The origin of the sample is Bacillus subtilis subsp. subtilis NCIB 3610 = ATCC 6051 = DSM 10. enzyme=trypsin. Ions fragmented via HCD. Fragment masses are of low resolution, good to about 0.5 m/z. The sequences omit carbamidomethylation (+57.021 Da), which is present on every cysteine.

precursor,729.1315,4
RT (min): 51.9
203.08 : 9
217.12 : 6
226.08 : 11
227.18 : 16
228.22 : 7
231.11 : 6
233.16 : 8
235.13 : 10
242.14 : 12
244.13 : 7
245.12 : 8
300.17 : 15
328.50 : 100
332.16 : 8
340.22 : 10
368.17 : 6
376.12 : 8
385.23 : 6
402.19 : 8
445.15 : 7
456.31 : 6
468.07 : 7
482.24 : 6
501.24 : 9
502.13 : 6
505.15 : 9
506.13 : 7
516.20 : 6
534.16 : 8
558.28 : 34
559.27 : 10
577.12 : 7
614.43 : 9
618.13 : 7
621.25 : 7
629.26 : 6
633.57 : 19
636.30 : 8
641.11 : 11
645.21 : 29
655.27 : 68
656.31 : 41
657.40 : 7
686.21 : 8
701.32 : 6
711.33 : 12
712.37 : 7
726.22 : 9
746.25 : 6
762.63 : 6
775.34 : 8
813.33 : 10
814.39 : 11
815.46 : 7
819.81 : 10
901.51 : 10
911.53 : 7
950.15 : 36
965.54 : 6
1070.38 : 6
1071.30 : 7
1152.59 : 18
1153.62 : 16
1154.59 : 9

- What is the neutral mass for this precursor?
  Computed: 2912.497 Da. Method: (m/z − 1.00728) × 4.

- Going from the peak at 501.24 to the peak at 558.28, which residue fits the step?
  The residue mass of glycine (G) is 57.02, which matches the gap of 57.04.

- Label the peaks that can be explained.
  402.19 -> y3 +NIR | 501.24 -> y4 +V | 558.28 -> y5 +G | 655.27 -> y6 +P | 328.50 -> y6^2+ | 726.22 -> y7 +A | 813.33 -> y8 +S | 1152.59 -> y11 +PEI | 819.81 -> y15^2+ | 633.57 -> y17^3+ +PY | 300.17 -> b3 +LAD | 534.16 -> b5 +FS | 775.34 -> b7 +LQ | 385.23 -> y3-17 | 516.20 -> b5-18 | 629.26 -> b6-18 | 814.39 -> b8-18 | 559.27 -> y5 iso1 | 815.46 -> b8-18 iso1 | 1153.62 -> y11 iso1

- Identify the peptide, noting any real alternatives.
  LADFSLQGPSPYDEIKPEISAPGVNIR
Certainty: confident

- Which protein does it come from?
  Bacillopeptidase F (bpr, P16397), residues 410 to 436.

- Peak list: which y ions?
  y3, y4, y5, y6, y7, y8, y11, y15 and y17.

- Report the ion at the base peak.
  The ion at m/z 328.50 is y6^2+, corresponding to the last 6 residues (PGVNIR), charge 2+.